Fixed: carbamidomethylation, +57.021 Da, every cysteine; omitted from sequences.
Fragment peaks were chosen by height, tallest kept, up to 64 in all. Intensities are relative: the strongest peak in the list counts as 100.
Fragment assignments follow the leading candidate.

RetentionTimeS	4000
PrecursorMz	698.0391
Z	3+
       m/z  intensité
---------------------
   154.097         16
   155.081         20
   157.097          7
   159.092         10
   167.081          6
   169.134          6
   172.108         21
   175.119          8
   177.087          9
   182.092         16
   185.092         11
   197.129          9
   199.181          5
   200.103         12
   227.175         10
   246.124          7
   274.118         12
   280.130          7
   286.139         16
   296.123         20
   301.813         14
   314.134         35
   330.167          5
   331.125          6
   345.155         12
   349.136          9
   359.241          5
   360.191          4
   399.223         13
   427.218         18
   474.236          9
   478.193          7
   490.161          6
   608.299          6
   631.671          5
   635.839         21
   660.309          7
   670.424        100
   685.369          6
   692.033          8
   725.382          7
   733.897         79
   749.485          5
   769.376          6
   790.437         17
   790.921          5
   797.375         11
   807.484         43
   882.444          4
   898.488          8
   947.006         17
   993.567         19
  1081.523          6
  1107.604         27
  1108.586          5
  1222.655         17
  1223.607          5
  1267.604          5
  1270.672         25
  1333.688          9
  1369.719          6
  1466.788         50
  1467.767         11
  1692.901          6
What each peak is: 175.119 (y1), 359.241 (y3), 670.424 (y6), 807.484 (y7), 993.567 (y8), 1107.604 (y9), 1270.672 (y10), 635.839 (y10 2+), 685.369 (y11 2+), 1466.788 (y12), 733.897 (y12 2+), 790.437 (y13 2+), 898.488 (y15 2+), 947.006 (y16 2+), 631.671 (y16 3+), 200.103 (b2), 725.382 (y12-NH3 2+), 182.092 (b2-H2O), 280.130 (b3-NH3), 608.299 (b6-H2O), 1081.523 (b10-H2O), 1267.604 (b11-H2O), 172.108 (a2), 692.033 (parent-H2O 3+), 157.097 (PS-CO internal), 167.081 (PS-H2O internal), 169.134 (PV-CO internal), 185.092 (PS internal), 197.129 (PV internal), 199.181 (IL-CO internal), 227.175 (IL internal), 296.123 (PSE-H2O internal), 314.134 (PSE internal), 330.167 (SEL internal), 360.191 (PVY internal), 427.218 (PSEL internal), 474.236 (PVYN internal), 660.309 (PVYNW internal), 797.375 (PVYNWH internal), 159.092 (W immonium)
Ranked matches:
- QAPSELPVYNWHPTILAR [99%]
Mods: none
Elemental formula: C97H146N26O26
Calculated mass: 2091.0902 Da
Share of listed intensity explained: 76%
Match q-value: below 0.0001
Species: Sordaria macrospora
Neutral mass: 2091.095 Da
Cleavage: one end was not made by the enzyme
Residues the ladder does not order: Q1-A2, S4-E5, P13-I15, L16-A17

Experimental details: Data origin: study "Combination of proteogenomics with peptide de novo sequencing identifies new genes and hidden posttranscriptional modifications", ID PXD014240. This sample is of Sordaria macrospora origin. Experimental condition: strain: R19027 (wild type); genotype: wild type; genome: PRJNA391581; material: mycelium; time: 7 days; medium: BMM liquid medium; method: trypsin digestion, pH 8. Cleaved with trypsin.